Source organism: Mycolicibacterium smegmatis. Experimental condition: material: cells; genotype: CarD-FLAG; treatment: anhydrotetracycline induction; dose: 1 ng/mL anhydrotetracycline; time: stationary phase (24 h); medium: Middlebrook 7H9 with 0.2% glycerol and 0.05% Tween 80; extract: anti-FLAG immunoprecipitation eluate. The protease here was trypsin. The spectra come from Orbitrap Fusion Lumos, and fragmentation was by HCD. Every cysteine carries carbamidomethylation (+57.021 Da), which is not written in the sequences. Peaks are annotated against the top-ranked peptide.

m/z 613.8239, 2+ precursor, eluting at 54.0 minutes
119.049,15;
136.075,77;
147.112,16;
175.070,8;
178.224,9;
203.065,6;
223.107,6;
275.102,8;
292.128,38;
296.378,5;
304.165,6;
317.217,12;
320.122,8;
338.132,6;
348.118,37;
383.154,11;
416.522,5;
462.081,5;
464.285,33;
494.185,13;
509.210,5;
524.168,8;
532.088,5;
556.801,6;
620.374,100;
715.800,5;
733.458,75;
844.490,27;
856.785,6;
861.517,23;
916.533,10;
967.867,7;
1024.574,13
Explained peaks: 136.075: immonium Y, 147.112: y1, 175.070: a2, 203.065: b2, 292.128: internal YQ, 304.165: internal GVF, 317.217: y3, 338.132: a3, 348.118: b3-H2O, 464.285: y4, 494.185: b4, 620.374: y6, 733.458: y7, 844.490: y8-NH3, 861.517: y8, 1024.574: y9
Possible sequences:
1) DSYQIGVFGLK (99%)
Mods: none
Molecular formula: C57H87N13O17
Theoretical neutral mass: 1225.6343 Da
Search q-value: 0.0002
Protein match: CobQ/CobB/MinD/ParA nucleotide binding domain-containing protein (MSMEG_0067, A0QNJ7)
Species: Mycolicibacterium smegmatis
Neutral mass: 1225.633 Da
Residues the ladder does not order: D1-S2, G6-V7, G9-L10